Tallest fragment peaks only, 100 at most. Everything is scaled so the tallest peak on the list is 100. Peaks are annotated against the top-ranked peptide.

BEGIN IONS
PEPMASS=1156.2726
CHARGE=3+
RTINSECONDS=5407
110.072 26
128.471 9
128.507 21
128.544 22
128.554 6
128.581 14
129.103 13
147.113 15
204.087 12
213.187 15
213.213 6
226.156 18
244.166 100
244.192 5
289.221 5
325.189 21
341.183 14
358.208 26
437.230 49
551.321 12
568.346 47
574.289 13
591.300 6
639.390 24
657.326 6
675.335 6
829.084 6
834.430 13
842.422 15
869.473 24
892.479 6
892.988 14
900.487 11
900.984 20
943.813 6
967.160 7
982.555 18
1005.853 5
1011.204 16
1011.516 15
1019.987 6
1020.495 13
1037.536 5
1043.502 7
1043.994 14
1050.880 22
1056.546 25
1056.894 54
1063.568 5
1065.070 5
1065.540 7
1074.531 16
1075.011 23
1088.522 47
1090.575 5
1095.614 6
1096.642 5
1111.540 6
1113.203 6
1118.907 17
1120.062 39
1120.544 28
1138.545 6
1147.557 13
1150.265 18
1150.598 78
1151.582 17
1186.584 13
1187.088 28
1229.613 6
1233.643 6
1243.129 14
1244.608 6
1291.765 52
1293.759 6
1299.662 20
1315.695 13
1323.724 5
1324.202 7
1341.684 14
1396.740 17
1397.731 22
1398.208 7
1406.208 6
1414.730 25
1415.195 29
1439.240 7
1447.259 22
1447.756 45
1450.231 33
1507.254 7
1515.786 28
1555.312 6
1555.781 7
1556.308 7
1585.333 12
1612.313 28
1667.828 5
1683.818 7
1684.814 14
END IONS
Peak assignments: y2 = 244.166; precursor-NH3^3 = 1150.598; y12 = 1291.765; b3 = 437.230; y5 = 568.346; b17^2 = 1088.522; y25^2 M+1 = 1447.756; b24^2 = 1450.231; b27^2 = 1612.313; y26^2 = 1515.786; b19^2 M+1 = 1187.088; y3 = 358.208; immonium H = 110.072; y27^3 = 1056.546; b23^2 = 1414.730; y8 = 869.473; y6 = 639.390; y25^2 = 1447.259; PLN internal = 325.189; y16^2 M+1 = 900.984; b21^2 = 1299.662; precursor-H2O^3 = 1150.265; y9 = 982.555; y2-H2O = 226.156; y24^2 = 1396.740; y1 = 147.113; b22-NH3^2 = 1341.684; b20^2 = 1243.129; y3-NH3 = 341.183; b19^2 = 1186.584; b4 = 574.289; y1-H2O = 129.103; b16^2 M+1 = 1020.495; b13^2 = 834.430; y5-NH3 = 551.321; y16^2 = 900.487; b5 = 675.335; b26^2 = 1555.312; b5-H2O = 657.326; b23-NH3^2 = 1406.208; b16^2 = 1019.987; b13 = 1667.828
Candidate peptides:
1. IWHHTFYNELRVAP(ox)EEHPVLLTEAPLNPK [0.50]
2. IWHHTFYNELRVAPEEH(ox)PVLLTEAPLNPK [0.10]
3. other [0.40]

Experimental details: Material from Mus musculus was analysed. Sample conditions: strain: C57BL/10J; extract: SDS lysate, MED FASP LysC and trypsin digest. enzyme=trypsin. For these measurements the instrument was Q Exactive HF and fragmentation was done by HCD.